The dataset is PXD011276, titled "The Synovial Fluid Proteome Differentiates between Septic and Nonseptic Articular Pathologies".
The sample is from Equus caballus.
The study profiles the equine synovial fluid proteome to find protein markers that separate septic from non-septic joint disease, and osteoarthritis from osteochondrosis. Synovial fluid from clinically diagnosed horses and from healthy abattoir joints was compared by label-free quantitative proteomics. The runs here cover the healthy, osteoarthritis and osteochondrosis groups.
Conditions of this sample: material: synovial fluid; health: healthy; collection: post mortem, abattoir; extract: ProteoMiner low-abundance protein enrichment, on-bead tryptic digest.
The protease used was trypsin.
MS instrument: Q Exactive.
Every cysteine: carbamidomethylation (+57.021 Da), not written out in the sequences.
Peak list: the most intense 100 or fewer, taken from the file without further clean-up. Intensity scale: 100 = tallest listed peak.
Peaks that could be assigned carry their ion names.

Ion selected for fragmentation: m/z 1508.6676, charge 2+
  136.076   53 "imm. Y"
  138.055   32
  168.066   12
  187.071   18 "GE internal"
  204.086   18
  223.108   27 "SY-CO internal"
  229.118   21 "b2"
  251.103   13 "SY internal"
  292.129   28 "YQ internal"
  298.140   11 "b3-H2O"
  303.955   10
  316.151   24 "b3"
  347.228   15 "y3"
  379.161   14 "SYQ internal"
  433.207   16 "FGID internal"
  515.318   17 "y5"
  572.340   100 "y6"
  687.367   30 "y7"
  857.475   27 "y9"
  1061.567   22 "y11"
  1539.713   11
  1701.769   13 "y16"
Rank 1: LDSYQYGEEVMYSCTEGFGIDGPASIK, probability 90%
Molecular formula: C132H194N30O47S2; Precursor mass error: +1.7 ppm; Intensity explained: 84%; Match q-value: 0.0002; Organism: Equus caballus; Residues whose order the peaks leave open: L1-D2, Y4-M11, Y12-E16, G17-F18, G19-I20, P23-A24, S25-K27